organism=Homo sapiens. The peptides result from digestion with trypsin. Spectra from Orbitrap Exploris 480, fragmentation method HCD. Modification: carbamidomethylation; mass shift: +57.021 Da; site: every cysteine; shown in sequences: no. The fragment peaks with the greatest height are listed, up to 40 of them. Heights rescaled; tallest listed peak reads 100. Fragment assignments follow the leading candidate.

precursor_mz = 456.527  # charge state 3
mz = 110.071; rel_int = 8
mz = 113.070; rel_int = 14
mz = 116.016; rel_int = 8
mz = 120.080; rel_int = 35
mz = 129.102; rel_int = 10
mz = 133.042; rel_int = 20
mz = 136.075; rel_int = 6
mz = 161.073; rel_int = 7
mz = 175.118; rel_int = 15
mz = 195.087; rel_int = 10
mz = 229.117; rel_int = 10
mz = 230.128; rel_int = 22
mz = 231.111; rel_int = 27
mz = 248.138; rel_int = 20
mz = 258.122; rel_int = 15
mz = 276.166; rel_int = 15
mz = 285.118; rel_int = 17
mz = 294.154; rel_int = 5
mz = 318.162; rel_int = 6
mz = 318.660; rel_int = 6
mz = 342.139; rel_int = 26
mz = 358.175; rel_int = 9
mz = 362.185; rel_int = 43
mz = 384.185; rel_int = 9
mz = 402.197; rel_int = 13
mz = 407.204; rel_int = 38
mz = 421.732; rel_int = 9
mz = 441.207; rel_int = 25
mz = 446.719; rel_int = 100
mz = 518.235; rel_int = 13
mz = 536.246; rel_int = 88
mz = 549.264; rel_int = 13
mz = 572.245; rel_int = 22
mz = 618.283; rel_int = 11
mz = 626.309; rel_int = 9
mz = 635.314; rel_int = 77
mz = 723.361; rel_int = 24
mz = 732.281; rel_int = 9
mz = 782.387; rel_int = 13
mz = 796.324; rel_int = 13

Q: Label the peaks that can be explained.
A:
mz,ion
120.080,imm F
342.139,y3
441.207,y4
572.245,y5
133.042,imm C(cam)
285.118,y2
549.264,b5
402.197,b4
796.324,b7
618.283,b6-H2O
732.281,y6
384.185,b4-H2O
110.071,imm H
294.154,internal-VGH

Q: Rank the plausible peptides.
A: KGDTFSCMVGHE, almost certain

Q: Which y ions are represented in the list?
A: y2, y3, y4, y5 and y6.

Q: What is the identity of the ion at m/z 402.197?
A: The signal at m/z 402.197 corresponds to b4, namely the first 4 residues (KGDT), charge 1+.

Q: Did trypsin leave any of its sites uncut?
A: Missed after K1; count 1.

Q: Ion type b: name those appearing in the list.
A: b4, b5 and b7.